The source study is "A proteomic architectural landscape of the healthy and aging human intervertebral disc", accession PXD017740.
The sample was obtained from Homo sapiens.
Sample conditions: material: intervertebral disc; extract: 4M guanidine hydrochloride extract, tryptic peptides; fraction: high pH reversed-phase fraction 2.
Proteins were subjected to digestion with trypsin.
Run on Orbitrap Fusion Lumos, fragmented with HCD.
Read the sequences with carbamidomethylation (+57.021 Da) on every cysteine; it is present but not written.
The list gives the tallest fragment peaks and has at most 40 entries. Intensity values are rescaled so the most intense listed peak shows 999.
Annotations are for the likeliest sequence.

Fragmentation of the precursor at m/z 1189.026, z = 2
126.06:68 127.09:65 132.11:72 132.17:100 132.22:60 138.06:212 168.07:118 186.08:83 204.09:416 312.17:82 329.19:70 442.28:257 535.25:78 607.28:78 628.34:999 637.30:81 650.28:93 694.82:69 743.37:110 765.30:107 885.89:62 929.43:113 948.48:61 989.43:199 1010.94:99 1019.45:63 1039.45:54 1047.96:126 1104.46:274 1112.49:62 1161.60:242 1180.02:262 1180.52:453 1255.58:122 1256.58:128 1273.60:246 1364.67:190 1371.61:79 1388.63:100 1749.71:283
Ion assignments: 329.19: y3, 442.28: y4, 628.34: y6, 743.37: y7, 929.43: y9, 1273.60: y12, 637.30: y12++, 1388.63: y13, 694.82: y13++, 885.89: y17++, 1019.45: y20++, 1047.96: y21++, 607.28: b7, 989.43: b11, 1104.46: b12, 1749.71: b18, 312.17: y3-NH3, 1255.58: y12-H2O, 1256.58: y12-NH3, 1371.61: y13-NH3, 1010.94: y20-NH3++, 1039.45: y21-NH3++, 127.09: a2, 1180.02: prec-H2O++, 1180.52: prec-NH3++, 535.25: internal PP(ox)GPP(ox)G
Candidate: GPQGPP(ox)GPP(ox)GDDGMRGEDGEIGPR, probability 35%; other, probability 65%
Measured neutral mass: 2376.037 Da